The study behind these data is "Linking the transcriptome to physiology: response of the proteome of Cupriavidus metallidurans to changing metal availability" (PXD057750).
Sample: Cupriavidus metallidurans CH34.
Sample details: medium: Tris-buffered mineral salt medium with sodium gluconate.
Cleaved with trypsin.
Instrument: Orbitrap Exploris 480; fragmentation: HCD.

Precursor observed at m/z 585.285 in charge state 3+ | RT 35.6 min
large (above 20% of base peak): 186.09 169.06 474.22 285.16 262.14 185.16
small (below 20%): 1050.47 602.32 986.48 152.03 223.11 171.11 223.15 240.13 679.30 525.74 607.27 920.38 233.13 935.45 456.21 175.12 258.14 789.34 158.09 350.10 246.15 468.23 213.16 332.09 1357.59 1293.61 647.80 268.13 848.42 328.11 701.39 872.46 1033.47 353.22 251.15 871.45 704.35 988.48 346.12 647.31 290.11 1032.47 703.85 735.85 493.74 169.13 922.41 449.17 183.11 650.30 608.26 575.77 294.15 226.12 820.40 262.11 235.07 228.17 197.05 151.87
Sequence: GQVIGSYNSM(ox)VKPDDK
Certainty: 99%
Competing matches: none in contention
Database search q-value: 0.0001
Source protein: Glutathione peroxidase (Rmet_0018, Q1LSH2)
Stretches of unproven order: G1-Q2, I4-G5, S6-N8, P13-D14, D15-K16
Fragment annotation:
mz,ion
158.09,a2
169.06,b2-NH3
171.11,IG internal
185.16,VI-CO internal
186.09,b2
213.16,VI internal
228.17,VK internal
235.07,SM(ox) internal
240.13,IGS-H2O internal
258.14,IGS internal
262.14,y2
268.13,b3-NH3
285.16,b3
328.11,PDD internal
456.21,y4-H2O
468.23,y8^2
474.22,y4
602.32,y5
650.30,y11^2
701.39,y6
848.42,y7
871.45,y8-CH4SO
872.46,y8-CH4SO+i
935.45,y8
1032.47,y9-NH3
1033.47,y9-NH3+i